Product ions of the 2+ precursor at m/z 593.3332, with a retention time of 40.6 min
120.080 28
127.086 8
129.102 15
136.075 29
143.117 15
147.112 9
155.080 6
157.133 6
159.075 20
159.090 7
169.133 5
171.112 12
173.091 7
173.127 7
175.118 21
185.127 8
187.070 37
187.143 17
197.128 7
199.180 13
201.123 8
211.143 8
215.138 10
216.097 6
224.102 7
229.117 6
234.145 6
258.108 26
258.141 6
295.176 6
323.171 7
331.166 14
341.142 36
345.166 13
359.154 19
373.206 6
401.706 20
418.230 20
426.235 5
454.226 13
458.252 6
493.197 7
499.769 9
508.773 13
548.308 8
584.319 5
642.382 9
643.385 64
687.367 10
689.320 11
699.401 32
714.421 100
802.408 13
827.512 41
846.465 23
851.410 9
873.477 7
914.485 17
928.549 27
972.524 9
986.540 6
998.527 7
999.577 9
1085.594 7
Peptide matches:
* DAATIAGLNAIR (0.99)
Modifications: none | Formula: C50H88N16O17 | Calculated monoisotopic mass: 1184.6513 Da | Intensity explained: 51% | Cleavages seen: 6 of 11 | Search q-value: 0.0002 | Precursor neutral mass: 1184.652 Da | Residues the ladder does not order: D1-A2, G7-I11
Annotated peaks: int GL-CO (143.117) | int AT-H2O (155.080) | int IA-CO (157.133) | a2 (159.075) | int GL (171.112) | int AT (173.091) | y1 (175.118) | int IA (185.127) | b2 (187.070) | int TI-CO (187.143) | int TI-H2O (197.128) | int TI (215.138) | b3 (258.108) | b4-H2O (341.142) | b4 (359.154) | b5-H2O (454.226) | p-H2O^2 (584.319) | y6 (643.385) | y7 (714.421) | y8 (827.512) | y9 (928.549)

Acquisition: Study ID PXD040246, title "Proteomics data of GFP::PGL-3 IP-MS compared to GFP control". Sample: Caenorhabditis elegans. Immunoprecipitation-mass spectrometry was used to identify protein components of PGL granules in heat-stressed Caenorhabditis elegans embryos. GFP::PGL-3 was pulled down with GFP-Trap beads from extracts of embryos grown at 26 °C and compared with a GFP-only control pull-down. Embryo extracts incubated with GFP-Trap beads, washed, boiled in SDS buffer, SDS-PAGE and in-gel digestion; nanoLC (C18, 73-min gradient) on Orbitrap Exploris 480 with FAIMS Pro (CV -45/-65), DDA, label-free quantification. The sample: material: embryos; treatment: heat stress (26 °C); extract: GFP-Trap immunoprecipitation. Enzyme: trypsin. Mass spectrometer Orbitrap Exploris 480, fragmentation HCD.